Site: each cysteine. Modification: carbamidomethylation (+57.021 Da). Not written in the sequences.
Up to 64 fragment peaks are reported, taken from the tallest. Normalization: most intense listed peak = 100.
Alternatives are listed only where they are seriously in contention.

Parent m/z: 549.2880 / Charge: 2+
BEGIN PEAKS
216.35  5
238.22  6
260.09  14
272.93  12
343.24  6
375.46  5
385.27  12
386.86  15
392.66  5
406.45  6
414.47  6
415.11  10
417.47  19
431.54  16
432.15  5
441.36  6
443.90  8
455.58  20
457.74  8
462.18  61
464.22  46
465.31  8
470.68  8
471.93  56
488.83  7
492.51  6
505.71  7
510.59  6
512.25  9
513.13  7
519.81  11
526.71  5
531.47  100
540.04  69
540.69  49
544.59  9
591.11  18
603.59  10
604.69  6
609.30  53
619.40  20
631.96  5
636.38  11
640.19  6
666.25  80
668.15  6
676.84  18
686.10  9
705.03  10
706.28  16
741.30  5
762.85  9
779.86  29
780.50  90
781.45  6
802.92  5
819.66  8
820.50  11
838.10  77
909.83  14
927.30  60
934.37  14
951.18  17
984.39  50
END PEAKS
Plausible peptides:
#1 LGFNGFSDLK (0.99)
Modified residues: none | Elemental formula: C51H76N12O15 | Explained intensity: 52% | Bond coverage: 8 of 9 | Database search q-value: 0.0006 | Source protein: RpiR family transcriptional regulator (C8U37_11022, A0A2T5IJV9) | Residues: 58-67
Labelled peaks: y2 260.09; y4 462.18; y5 609.30; y6 666.25; y7 780.50; y8 927.30; y8++ 464.22; y9 984.39; b4 432.15; b6 636.38; b8 838.10; b9 951.18; b4-NH3 415.11; b7-NH3 706.28; b9-NH3 934.37; p-H2O++ 540.04; y7 isotope 781.45

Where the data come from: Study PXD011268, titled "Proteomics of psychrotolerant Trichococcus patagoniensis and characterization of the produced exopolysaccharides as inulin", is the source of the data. The sample was prepared from Trichococcus patagoniensis. The sample: strain: DSM 18806T; material: cells; treatment: growth at 30 °C; extract: French press lysate, in-gel tryptic digest; fraction: gel slice c. Digest: trypsin. Spectra from LTQ Orbitrap, fragmentation method CID. Expect fragment mass errors of up to 0.5 m/z.